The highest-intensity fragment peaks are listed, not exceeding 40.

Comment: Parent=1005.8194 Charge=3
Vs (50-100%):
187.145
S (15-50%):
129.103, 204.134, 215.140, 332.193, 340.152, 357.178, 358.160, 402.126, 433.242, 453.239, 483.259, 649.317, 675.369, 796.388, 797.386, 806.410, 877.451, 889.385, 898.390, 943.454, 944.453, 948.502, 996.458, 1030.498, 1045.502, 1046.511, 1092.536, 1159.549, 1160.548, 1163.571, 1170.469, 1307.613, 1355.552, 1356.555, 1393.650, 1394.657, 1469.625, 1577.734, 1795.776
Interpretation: EVELNELEPEKQPMN(+0.98)AASGAAMSLAGAEK [0.80]
Observed mass: 3014.436 Da
Matched peaks: 675.369: y7; 806.410: y8 +M; 877.451: y9 +A; 1092.536: y12 +SGA; 1163.571: y13 +A; 1577.734: y17; 1030.498: y21^2; 358.160: b3 +EVE; 129.103: y1-H2O; 340.152: b3-H2O; 453.239: b4-H2O; 357.178: internal ELN; 483.259: internal PEKQ

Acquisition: Sample source (organism): Homo sapiens. Recorded for this sample: material: brain tissue; clinical group: idiopathic Parkinson's disease. The protein sample was treated with trypsin for digestion. Fragmentation was carried out by HCD, with Q Exactive HF as the instrument.